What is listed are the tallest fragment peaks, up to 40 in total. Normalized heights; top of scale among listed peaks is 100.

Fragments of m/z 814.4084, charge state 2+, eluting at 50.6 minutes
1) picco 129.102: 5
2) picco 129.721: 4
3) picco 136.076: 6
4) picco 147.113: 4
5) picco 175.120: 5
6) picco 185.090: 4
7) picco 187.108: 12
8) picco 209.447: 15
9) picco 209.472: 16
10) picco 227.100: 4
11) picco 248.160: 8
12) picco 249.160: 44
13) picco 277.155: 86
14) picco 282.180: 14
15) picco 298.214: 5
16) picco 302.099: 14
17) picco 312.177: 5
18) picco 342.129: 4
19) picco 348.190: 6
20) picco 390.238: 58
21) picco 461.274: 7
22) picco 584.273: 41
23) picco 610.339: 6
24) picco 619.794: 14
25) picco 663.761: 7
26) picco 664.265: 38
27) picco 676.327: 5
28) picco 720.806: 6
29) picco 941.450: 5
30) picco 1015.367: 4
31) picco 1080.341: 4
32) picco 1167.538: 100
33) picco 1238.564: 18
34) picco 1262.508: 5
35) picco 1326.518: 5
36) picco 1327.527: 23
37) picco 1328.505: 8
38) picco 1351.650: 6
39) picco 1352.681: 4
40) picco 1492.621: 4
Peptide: IYLAPEDSEAQVHR [0.99]
Modifications: none
Share of listed intensity explained: 69%
Cleavages seen: 7 of 13
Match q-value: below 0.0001
Annotated peaks: {"Y immonium": 136.076, "y1": 175.120, "internal-PE": 227.100, "a2": 249.160, "b2": 277.155, "internal-LAP": 282.180, "y2": 312.177, "internal-PED": 342.129, "internal-YLA": 348.190, "b3": 390.238, "b4": 461.274, "y10 2+": 584.273, "y5": 610.339, "y11 2+": 619.794, "y12 2+": 676.327, "y8": 941.450, "y10": 1167.538, "y11": 1238.564, "y12": 1351.650}

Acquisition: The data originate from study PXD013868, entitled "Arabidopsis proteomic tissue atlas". The origin of the sample is Arabidopsis thaliana. Conditions of this sample: strain: Columbia-0; genotype: wild type. Proteins were digested with trypsin. Instrument: Q Exactive HF, HCD.